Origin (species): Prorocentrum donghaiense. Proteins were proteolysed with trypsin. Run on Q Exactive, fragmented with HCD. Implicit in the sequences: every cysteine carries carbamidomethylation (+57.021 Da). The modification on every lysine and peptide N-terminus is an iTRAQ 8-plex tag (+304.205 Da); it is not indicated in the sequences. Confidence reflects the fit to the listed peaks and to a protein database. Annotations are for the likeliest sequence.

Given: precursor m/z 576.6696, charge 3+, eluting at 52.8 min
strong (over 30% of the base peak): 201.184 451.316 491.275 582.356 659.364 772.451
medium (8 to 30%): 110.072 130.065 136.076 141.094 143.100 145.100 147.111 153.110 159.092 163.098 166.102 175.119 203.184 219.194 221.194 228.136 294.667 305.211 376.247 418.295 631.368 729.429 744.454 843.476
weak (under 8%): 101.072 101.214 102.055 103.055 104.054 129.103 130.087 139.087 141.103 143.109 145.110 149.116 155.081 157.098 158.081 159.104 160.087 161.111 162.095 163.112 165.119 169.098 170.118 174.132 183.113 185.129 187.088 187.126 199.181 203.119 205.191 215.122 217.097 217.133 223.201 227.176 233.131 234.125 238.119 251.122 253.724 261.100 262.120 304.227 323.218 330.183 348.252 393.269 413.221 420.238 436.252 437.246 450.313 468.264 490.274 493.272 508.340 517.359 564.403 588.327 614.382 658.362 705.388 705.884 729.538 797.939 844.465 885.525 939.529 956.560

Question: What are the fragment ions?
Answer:
491.28  b(2)
659.36  b(4)
451.32  y(1)
772.45  b(5)
582.36  y(2)
376.25  b(1)
305.21  intact tag
631.37  a(4)
729.43  y(3)
843.48  y(4)
744.45  a(5)
234.13  internal NF-CO
104.05  imm(M)
588.33  b(3)
141.10  internal PA-CO
199.18  internal IL-CO
227.18  internal IL
939.53  y(5)-NH3
262.12  internal NF
885.53  b(6)
169.10  internal PA
348.25  a(1)
956.56  y(5)
185.13  internal AI

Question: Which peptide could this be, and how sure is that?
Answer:
1) ADPAILNFMK (99%)